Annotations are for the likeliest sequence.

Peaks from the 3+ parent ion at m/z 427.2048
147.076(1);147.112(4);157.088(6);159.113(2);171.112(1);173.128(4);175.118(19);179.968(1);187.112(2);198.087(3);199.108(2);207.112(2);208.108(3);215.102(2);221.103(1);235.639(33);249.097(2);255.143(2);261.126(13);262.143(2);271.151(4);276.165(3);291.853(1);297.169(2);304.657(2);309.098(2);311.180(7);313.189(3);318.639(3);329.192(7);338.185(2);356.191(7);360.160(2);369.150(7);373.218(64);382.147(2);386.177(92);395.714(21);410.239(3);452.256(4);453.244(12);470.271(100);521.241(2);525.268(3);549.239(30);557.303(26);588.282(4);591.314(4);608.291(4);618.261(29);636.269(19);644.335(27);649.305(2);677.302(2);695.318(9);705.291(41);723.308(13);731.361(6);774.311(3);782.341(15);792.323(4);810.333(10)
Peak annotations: 171.112 -> int. PT-CO | 175.118 -> y1 | 187.112 -> y3++ | 199.108 -> int. PT | 235.639 -> y4++ | 271.151 -> b2 | 276.165 -> y2 | 318.639 -> b5++ | 356.191 -> y3-NH3 | 369.150 -> b3-NH3 | 373.218 -> y3 | 386.177 -> b3 | 452.256 -> y4-H2O | 453.244 -> y4-NH3 | 470.271 -> y4 | 521.241 -> a4 | 549.239 -> b4 | 557.303 -> y5 | 618.261 -> b5-H2O | 636.269 -> b5 | 644.335 -> y6 | 705.291 -> b6-H2O | 723.308 -> b6 | 731.361 -> y7 | 782.341 -> a7 | 792.323 -> b7-H2O | 810.333 -> b7
Plausible peptides:
#1 RNDYSSSPPTR [very strong, 99%]
Modified residues: none; Elemental formula: C52H82N18O20; Matched intensity: 81%; Bond coverage: 9 of 10; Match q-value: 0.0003

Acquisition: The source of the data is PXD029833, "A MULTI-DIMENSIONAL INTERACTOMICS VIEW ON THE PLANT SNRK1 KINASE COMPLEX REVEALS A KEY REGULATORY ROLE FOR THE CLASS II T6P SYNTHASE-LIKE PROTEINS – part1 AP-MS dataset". Species sampled: Arabidopsis thaliana. The digest was prepared with trypsin.